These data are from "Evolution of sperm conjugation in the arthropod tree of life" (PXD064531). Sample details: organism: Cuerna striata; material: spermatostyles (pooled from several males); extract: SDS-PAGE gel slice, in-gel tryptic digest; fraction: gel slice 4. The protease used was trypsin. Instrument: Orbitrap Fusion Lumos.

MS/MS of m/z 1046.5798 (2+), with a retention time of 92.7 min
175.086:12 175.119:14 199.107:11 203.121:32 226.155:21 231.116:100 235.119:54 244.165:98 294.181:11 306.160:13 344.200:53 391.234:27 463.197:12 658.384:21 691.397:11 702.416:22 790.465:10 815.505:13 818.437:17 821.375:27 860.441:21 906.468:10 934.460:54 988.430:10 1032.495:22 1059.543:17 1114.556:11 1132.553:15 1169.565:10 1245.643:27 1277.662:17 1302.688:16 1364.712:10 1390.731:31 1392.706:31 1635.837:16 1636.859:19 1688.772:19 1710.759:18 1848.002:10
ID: VMILPHVKDEDLPTLFPK [0.99]
PTMs: none
Chemical formula: C98H158N22O26S
Theoretical neutral mass: 2091.1438 Da
Backbone bonds with an ion: 9 of 17
From protein: 1-Cys peroxiredoxin (g.13796, A0A1B6G202)
Precursor neutral mass: 2091.145 Da
Order taken from the database: V1-M2, P5-H6, K8-D11, P13-L15, P17-K18
Fragment matches: {"244.165": "y_2+", "391.234": "y_3+", "702.416": "y_6+", "815.505": "y_7+", "1302.688": "y_11+", "818.437": "y_14++", "231.116": "b_2+", "344.200": "b_3+", "691.397": "b_6+", "790.465": "b_7+", "1277.662": "b_11+", "1390.731": "b_12+", "226.155": "y_2-H2O+", "203.121": "a_2+", "199.107": "internal PT", "235.119": "internal PH"}